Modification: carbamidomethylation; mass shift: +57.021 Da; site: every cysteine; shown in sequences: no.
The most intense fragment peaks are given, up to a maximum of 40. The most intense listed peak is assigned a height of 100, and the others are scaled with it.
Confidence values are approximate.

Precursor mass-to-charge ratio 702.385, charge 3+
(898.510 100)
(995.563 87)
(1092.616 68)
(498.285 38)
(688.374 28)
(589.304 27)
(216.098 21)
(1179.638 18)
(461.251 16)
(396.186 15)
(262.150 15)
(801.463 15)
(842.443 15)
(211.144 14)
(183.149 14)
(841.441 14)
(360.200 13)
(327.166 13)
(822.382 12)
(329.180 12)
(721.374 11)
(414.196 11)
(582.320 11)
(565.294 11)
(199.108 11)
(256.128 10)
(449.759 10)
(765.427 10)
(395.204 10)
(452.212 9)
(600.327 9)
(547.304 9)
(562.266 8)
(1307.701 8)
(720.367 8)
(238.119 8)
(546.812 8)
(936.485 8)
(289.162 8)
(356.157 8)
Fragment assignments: 898.510 [y9]; 995.563 [y10]; 1092.616 [y11]; 498.285 [y10^2]; 688.374 [y7]; 589.304 [y6]; 216.098 [internal-SQ]; 1179.638 [y12]; 461.251 [y5]; 801.463 [y8]; 211.144 [internal-LP]; 183.149 [internal-LP-28]; 360.200 [y4]; 327.166 [internal-PTGA]; 329.180 [internal-SQL]; 414.196 [internal-PTGAS]; 582.320 [b6-18]; 199.108 [internal-PT]; 256.128 [internal-PTG]; 449.759 [y9^2]; 1307.701 [y14]; 238.119 [internal-PTG-18]; 546.812 [y11^2]; 289.162 [y3]; 356.157 [b4-18]
First choice: GTSQLLPTGASPPPLVQTAGGR (secure, 99%)
Modified residues: none; Formula: C91H153N27O30; Monoisotopic mass: 2104.1277 Da; Intensity explained: 78%; From protein: Leucine-rich repeat protein (LRRP) (LMXM_17_0900, E9AR63); Residues: 576-597; Protein's organism: Leishmania mexicana

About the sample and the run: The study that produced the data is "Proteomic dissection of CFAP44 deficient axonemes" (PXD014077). The sample comes from Leishmania mexicana MHOM/GT/2001/U1103. Recorded for this sample: strain: MHOM/GT/2001/U1103 Cas9 T7; material: flagellar skeletons (axonemes) of promastigotes; genotype: parental (Cas9 T7); extract: detergent- and salt-insoluble flagellar skeleton fraction. Digestion enzyme: trypsin. Measured on Q Exactive (HCD).